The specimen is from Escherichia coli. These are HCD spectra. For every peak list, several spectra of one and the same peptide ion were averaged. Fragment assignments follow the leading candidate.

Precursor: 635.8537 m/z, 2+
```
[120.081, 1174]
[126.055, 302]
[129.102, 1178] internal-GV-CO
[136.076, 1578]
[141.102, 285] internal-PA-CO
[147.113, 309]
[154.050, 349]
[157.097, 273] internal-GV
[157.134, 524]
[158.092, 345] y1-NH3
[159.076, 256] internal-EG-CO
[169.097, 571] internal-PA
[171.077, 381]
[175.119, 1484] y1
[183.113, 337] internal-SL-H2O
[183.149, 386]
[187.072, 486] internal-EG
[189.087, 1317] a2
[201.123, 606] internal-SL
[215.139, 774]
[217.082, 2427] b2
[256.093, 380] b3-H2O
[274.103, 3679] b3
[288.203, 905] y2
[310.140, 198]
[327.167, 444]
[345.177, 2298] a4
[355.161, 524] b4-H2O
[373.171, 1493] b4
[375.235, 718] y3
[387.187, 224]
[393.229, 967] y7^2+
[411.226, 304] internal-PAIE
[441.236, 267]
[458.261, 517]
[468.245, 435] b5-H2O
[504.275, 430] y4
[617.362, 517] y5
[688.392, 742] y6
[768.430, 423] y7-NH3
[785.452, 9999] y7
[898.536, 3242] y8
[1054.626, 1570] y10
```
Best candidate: SEGVLPAIESLR, almost certain, 99%
PTMs: none
Elemental formula: C55H95N15O19
Calculated mass: 1269.6929 Da
Cleavages seen: 10 of 11
Protein: Respiratory nitrate reductase 2 beta chain (narY, P19318)
Species: Escherichia coli